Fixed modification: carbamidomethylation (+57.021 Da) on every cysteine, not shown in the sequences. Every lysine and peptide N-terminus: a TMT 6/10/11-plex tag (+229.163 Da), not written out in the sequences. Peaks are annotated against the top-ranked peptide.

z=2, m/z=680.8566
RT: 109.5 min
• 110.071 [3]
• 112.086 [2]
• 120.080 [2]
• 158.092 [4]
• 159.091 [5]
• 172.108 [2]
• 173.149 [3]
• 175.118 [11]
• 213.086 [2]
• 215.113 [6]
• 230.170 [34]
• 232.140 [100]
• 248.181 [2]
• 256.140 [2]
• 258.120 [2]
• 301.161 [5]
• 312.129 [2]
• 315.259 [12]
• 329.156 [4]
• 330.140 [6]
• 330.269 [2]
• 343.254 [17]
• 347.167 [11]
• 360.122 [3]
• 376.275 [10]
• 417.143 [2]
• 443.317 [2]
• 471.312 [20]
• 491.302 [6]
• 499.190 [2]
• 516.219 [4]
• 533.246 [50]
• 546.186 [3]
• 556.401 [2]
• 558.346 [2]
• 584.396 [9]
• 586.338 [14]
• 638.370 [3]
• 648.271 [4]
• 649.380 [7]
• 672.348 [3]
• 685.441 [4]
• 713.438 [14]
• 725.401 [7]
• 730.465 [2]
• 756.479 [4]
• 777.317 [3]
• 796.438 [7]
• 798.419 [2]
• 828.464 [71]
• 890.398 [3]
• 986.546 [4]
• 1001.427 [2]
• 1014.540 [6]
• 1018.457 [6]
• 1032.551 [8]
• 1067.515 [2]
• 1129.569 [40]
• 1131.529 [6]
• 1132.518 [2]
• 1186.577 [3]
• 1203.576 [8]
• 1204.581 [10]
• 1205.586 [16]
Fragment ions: 232.140 [y2] | 828.464 [b5] | 533.246 [y4] | 1129.569 [b7] | 230.170 [cleaved tag] | 471.312 [b2] | 343.254 [b1] | 713.438 [b4] | 315.259 [a1] | 347.167 [y3] | 175.118 [y1] | 584.396 [b3] | 1014.540 [b6] | 1018.457 [y8] | 330.140 [y3-NH3] | 215.113 [y2-NH3] | 159.091 [W immonium] | 158.092 [y1-NH3] | 986.546 [a6] | 648.271 [y5] | 685.441 [a4] | 329.156 [y3-H2O] | 516.219 [y4-NH3] | 890.398 [y7] | 546.186 [EDWN[Deamidated] internal] | 777.317 [y6] | 672.348 [parent-NH3²⁺] | 443.317 [a2] | 1001.427 [y8-NH3] | 556.401 [a3] | 112.086 [R-NH3 immonium]
Possible sequences:
1. IQLEDWN[Deamidated]GR (confident, 99%)
Modified residues: deamidation on N7
Formula: C57[13C]4H94N15[15N]O19
Theoretical neutral mass: 1359.6986 Da
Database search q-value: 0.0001
Protein match: Fibrinogen C-terminal domain-containing protein (FGG, A0ABI7YZQ5)
Residues: 285-293
Measured neutral mass: 1359.699 Da

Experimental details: This one is from Felis catus. Sample conditions: material: kidney cortex. Proteins were subjected to digestion with trypsin. These spectra were measured on Orbitrap Fusion Lumos.